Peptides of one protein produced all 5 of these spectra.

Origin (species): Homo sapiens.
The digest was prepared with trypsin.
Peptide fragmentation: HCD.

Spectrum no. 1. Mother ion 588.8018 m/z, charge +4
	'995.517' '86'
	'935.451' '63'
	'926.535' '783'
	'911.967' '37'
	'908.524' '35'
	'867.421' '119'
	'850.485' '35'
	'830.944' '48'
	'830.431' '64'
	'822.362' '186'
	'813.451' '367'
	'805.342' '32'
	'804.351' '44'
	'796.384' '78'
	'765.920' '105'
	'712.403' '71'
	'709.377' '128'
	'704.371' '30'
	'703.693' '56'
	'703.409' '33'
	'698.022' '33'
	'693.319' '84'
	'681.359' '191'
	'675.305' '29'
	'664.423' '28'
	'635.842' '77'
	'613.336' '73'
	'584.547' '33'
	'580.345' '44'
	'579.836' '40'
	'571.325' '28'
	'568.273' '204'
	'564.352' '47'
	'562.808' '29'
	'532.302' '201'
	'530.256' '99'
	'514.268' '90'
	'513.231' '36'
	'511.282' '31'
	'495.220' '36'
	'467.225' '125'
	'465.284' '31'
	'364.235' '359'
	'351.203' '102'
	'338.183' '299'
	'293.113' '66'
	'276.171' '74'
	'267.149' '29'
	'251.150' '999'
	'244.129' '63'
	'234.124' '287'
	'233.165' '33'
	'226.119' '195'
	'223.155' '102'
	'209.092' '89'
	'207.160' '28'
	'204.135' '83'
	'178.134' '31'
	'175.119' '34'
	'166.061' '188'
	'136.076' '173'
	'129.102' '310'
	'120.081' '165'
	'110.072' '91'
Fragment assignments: {"y1 +R": 175.119, "y2 +Y": 338.183, "y3 +E": 467.225, "y4 +T": 568.273, "y5 +L": 681.359, "y6 +D": 796.384, "y7 +A": 867.421, "y8 +K": 995.517, "y10++ +FK": 635.842, "y11++ +F": 709.377, "y12++ +L": 765.920, "y14++ +YE": 911.967, "y17+++ +GTQ": 703.693, "b2 +DK": 244.129, "b5 +GTQ": 530.256, "b6 +Y": 693.319, "b7 +E": 822.362, "b8 +L": 935.451, "b2-H2O": 226.119, "b5-NH3": 513.231, "b6-H2O": 675.305, "b7-H2O": 804.351, "b7-NH3": 805.342, "p-NH3++++": 584.547, "imm. F": 120.081, "imm. Y": 136.076}
Best candidate: DKGTQYELFFKKADLTEYR (confidence 0.98)

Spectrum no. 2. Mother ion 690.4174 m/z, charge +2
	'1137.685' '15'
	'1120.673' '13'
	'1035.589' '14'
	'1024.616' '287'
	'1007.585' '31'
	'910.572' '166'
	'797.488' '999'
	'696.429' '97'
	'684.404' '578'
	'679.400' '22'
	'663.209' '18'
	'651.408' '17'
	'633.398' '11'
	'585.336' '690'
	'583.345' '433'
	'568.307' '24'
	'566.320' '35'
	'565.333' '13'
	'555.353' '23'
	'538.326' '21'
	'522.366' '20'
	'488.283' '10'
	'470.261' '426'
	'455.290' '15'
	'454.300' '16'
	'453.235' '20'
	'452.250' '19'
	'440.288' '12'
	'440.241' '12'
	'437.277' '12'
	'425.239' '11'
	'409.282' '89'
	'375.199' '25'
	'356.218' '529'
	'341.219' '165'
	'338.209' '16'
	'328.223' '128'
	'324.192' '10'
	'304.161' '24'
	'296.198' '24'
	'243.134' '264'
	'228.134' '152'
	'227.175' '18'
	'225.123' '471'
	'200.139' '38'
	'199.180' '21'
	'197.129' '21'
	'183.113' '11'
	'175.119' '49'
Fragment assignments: {"y1 +R": 175.119, "y2 +E": 304.161, "y3 +A": 375.199, "y4 +L": 488.283, "y5 +P": 585.336, "y6 +V": 684.404, "y7 +I": 797.488, "y8 +I": 910.572, "y9 +N": 1024.616, "b2 +(+42.01)-SI": 243.134, "b3 +I": 356.218, "b4 +N": 470.261, "b5 +I": 583.345, "b6 +I": 696.429, "y5-NH3": 568.307, "y9-NH3": 1007.585, "y10-NH3": 1120.673, "b2-H2O": 225.123, "b3-H2O": 338.209, "b4-H2O": 452.250, "b4-NH3": 453.235, "b5-H2O": 565.333, "b5-NH3": 566.320, "b6-NH3": 679.400, "a3": 328.223, "a5": 555.353, "internal VP": 197.129, "internal II-CO": 199.180, "internal IN-CO": 200.139, "internal II": 227.175, "internal IN": 228.134, "internal IIN": 341.219, "internal NIIV": 440.288, "internal IINI": 454.300}
Best candidate: (+42.01)-SIINIIVPLAER (confidence 0.99)

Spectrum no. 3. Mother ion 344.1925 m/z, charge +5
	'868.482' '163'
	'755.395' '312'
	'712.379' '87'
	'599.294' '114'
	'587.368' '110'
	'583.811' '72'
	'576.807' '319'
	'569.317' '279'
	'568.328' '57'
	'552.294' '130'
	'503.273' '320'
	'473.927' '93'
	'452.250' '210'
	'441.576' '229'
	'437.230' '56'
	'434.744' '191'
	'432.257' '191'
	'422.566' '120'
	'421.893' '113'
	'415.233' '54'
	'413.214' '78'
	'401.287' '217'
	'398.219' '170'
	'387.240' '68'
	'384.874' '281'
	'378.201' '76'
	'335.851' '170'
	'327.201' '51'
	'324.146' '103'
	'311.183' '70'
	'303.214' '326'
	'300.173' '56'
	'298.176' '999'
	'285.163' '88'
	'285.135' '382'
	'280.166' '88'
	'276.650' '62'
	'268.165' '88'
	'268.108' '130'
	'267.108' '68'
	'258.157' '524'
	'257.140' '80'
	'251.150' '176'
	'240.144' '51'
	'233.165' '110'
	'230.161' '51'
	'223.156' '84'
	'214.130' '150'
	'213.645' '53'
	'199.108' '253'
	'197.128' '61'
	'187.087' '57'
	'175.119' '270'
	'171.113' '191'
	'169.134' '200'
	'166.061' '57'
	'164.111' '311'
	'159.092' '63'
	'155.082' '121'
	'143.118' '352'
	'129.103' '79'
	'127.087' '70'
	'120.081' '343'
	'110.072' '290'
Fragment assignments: {"y1 +R": 175.119, "y2 +K": 303.214, "y3 +E": 432.257, "y4 +H": 569.317, "y4++": 285.163, "y5 +W": 755.395, "y5++": 378.201, "y6 +L": 868.482, "y6++": 434.744, "y7++ +H": 503.273, "y7+++": 335.851, "y8++ +F": 576.807, "y8+++": 384.874, "y9+++ +L": 422.566, "y10+++ +G": 441.576, "y11+++ +P": 473.927, "b2 +TP": 199.108, "b3 +V": 298.176, "b5 +PG": 452.250, "y3-NH3": 415.233, "y4-NH3": 552.294, "y4-NH3++": 276.650, "b3-H2O": 280.166, "a2": 171.113, "internal PG-CO": 127.087, "internal PG": 155.082, "internal PV-CO": 169.134, "internal PV": 197.128, "internal HL-CO": 223.156, "internal HL": 251.150, "internal FH-CO": 257.140, "internal HE": 267.108, "internal PGL": 268.165, "internal FH": 285.135, "internal LW": 300.173, "internal WH": 324.146, "internal LFH": 398.219, "internal HLW": 437.230, "imm. H": 110.072, "imm. F": 120.081, "imm. W": 159.092}
Best candidate: TPVPGLFHLWHEKR (confidence 0.99)

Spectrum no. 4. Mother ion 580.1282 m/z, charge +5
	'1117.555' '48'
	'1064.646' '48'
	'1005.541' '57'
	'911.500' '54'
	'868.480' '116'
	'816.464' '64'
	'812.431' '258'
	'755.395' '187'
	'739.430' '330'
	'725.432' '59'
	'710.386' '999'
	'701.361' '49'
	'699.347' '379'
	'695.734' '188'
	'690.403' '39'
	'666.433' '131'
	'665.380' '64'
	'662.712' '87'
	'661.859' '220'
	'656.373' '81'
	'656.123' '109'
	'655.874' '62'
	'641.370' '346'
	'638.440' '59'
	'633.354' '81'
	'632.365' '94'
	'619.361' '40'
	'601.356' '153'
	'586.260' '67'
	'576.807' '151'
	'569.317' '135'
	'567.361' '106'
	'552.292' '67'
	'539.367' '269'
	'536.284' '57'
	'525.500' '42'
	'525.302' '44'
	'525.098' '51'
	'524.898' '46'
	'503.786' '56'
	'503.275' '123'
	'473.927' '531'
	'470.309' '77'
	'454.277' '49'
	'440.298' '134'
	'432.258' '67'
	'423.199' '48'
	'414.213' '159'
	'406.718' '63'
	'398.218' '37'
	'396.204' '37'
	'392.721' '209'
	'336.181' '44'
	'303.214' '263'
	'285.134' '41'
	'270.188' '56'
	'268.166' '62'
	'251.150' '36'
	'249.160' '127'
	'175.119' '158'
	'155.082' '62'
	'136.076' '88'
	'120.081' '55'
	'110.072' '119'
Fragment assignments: {"y1 +R": 175.119, "y2 +K": 303.214, "y3 +E": 432.258, "y4 +H": 569.317, "y5 +W": 755.395, "y6 +L": 868.480, "y7 +H": 1005.541, "y7++": 503.275, "y8++ +F": 576.807, "y9++ +L": 633.354, "y10++ +G": 661.859, "y11++ +P": 710.386, "y11+++": 473.927, "y16+++": 662.712, "y17+++ +V": 695.734, "y22^5": 524.898, "b3 +YLH": 414.213, "b5 +GD": 586.260, "b6 +L": 699.347, "b7 +I": 812.431, "b7++": 406.718, "b8 +V": 911.500, "b11++ +IRT": 641.370, "b13++ +PV": 739.430, "b15++ +PG": 816.464, "y4-NH3": 552.292, "b3-H2O": 396.204, "b9-H2O++": 503.786, "b11-H2O++": 632.365, "a2": 249.160, "internal PG": 155.082, "internal LH": 251.150, "internal PGL": 268.166, "internal FH": 285.134, "internal LFH": 398.218, "internal LHGD": 423.199, "internal RTPV": 454.277, "internal VIRT": 470.309, "internal PGLFHL": 665.380, "imm. H": 110.072, "imm. F": 120.081, "imm. Y": 136.076, "y22^5 isotope": 525.098, "y22^5 2nd isotope": 525.302, "y22^5 3rd isotope": 525.500}
Best candidate: YLHGDLIVIRTPVPGLFHLWHEKR (confidence 0.99)

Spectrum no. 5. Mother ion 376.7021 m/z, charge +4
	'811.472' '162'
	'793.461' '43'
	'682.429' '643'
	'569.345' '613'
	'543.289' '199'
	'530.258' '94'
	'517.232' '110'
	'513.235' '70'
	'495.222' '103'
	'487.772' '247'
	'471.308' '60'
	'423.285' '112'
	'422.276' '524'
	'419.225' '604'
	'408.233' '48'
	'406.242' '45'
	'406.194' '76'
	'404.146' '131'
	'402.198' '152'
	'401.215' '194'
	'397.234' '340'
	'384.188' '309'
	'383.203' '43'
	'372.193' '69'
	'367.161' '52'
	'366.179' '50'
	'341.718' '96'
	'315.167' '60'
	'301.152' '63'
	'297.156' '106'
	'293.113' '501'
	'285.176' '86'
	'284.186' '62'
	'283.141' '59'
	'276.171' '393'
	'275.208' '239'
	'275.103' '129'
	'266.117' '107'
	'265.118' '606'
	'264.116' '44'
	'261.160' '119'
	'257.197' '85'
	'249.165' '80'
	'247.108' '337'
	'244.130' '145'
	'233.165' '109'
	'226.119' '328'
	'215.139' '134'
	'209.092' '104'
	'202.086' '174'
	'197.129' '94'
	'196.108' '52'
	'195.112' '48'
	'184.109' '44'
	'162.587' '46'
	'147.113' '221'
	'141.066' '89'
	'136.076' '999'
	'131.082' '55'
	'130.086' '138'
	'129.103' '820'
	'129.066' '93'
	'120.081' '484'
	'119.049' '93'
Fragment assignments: {"y1 +K": 147.113, "y2 +K": 275.208, "y3 +F": 422.276, "y4 +F": 569.345, "y4++": 285.176, "y5 +L": 682.429, "y5++": 341.718, "y6 +E": 811.472, "y6++": 406.242, "y7++ +Y": 487.772, "b2 +DK": 244.130, "b3 +G": 301.152, "b4 +T": 402.198, "b5 +Q": 530.258, "y1-H2O": 129.103, "y1-NH3": 130.086, "y2-H2O": 257.197, "y6-H2O": 793.461, "y6-H2O++": 397.234, "y8-NH3++": 543.289, "b2-H2O": 226.119, "b3-H2O": 283.141, "b4-H2O": 384.188, "b5-NH3": 513.235, "internal LF-CO": 233.165, "internal LF": 261.160, "internal YE-CO": 265.118, "internal YE-H2O": 275.103, "internal FK": 276.171, "internal YE": 293.113, "imm. F": 120.081, "imm. Y": 136.076}
Best candidate: DKGTQYELFFKK (confidence 0.99)

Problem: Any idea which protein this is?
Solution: Chondroitin sulfate N-acetylgalactosaminyltransferase 2 (CSGALNACT2, Q8N6G5).

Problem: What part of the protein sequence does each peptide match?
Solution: DKGTQYELFFKK (228-239), DKGTQYELFFKKADLTEYR (228-246), SIINIIVPLAER (270-281), YLHGDLIVIRTPVPGLFHLWHEKR (466-489), TPVPGLFHLWHEKR (476-489).

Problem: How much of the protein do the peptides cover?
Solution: The coverage comes to 55 of 542 residues, or 10%.